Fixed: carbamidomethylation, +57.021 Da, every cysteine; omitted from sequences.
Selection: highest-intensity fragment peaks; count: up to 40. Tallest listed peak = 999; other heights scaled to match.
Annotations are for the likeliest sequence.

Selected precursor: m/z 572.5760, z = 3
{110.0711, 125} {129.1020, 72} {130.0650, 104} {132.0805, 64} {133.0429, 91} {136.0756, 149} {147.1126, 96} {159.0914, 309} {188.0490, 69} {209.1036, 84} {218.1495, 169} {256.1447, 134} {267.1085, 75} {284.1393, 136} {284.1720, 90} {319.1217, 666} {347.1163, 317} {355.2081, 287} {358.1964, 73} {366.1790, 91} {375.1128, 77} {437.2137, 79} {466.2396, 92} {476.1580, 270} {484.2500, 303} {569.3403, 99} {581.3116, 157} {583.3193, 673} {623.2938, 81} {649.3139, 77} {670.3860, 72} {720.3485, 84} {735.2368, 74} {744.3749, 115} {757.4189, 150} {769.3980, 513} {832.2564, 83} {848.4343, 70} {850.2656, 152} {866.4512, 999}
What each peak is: 110.0711: Imm-H, 129.1020: y1-18, 133.0429: a1, 147.1126: y1, 159.0914: Imm-W, 209.1036: internal HA, 218.1495: y2, 256.1447: internal PW-28, 267.1085: internal EH, 284.1393: internal PW, 319.1217: a2, 347.1163: b2, 355.2081: y3, 366.1790: internal VEH, 375.1128: internal SGDD, 437.2137: internal VEHA, 466.2396: y4-18, 476.1580: b3, 484.2500: y4, 583.3193: y5, 720.3485: internal PWVEHA, 735.2368: b6, 769.3980: y6, 832.2564: b7-18, 848.4343: y7-18, 850.2656: b7, 866.4512: y7
Leading candidate: CWESGDDPWVEHAK
Certainty: 99%
Mods: only the fixed ones
Molecular formula: C75H102N20O25S
Theoretical neutral mass: 1714.7046 Da
Precursor error: +0.9 ppm
Share of listed intensity explained: 82%
Bond coverage: 10 of 13
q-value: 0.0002

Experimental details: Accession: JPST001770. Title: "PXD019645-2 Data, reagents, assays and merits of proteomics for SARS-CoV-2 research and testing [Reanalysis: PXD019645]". Protease: trypsin. MS used: Orbitrap Fusion Lumos.